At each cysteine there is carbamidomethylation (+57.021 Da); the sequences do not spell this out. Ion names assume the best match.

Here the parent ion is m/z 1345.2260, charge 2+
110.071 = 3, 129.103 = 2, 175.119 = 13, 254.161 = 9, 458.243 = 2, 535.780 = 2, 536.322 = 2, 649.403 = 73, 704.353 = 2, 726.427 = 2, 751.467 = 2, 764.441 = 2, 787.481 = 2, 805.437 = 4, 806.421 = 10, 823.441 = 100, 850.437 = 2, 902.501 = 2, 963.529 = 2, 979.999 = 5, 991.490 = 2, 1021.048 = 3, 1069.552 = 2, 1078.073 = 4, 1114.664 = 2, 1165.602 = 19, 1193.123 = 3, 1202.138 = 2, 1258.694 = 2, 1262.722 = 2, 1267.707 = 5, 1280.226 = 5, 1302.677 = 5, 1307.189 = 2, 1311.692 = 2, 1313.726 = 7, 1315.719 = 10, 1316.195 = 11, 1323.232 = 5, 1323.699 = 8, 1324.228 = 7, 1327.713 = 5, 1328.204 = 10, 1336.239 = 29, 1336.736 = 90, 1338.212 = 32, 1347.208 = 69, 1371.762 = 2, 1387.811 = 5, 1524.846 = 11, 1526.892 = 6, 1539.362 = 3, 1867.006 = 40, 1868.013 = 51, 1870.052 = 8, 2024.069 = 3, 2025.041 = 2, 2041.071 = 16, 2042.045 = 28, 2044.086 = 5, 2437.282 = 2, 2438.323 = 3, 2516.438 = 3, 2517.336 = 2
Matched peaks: 175.119 (y(1)), 536.322 (y(4)), 649.403 (y(5)), 764.441 (y(6)), 1387.811 (y(12)), 1524.846 (y(13)), 1867.006 (y(17)), 254.161 (b(2)), 823.441 (b(8)), 1165.602 (b(12)), 1302.677 (b(13)), 850.437 (b(17)(2+)), 963.529 (b(19)(2+)), 2041.071 (b(20)), 805.437 (b(8)-18), 806.421 (b(8)-17), 1193.123 (b(23)-17(2+)), 1336.239 (p-18(2+)), 1336.736 (p-17(2+)), 110.071 (imm H), 1868.013 (y(17)+i)
Best candidate: RPVINAGDGVGEHPTQALLDIFTIR
Confidence: 0.90
Modified residues: none
Precursor mass error: +1.0 ppm
From protein: Multifunctional protein CAD (CAD, P27708)
Protein's organism: Homo sapiens
Observed mass: 2688.437 Da
Order not shown by the fragments: R1-P2, V3-D8, G9-E12, P14-A17, F22-I24

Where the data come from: The sample was obtained from Homo sapiens. Digested with trypsin. Frag. method: HCD.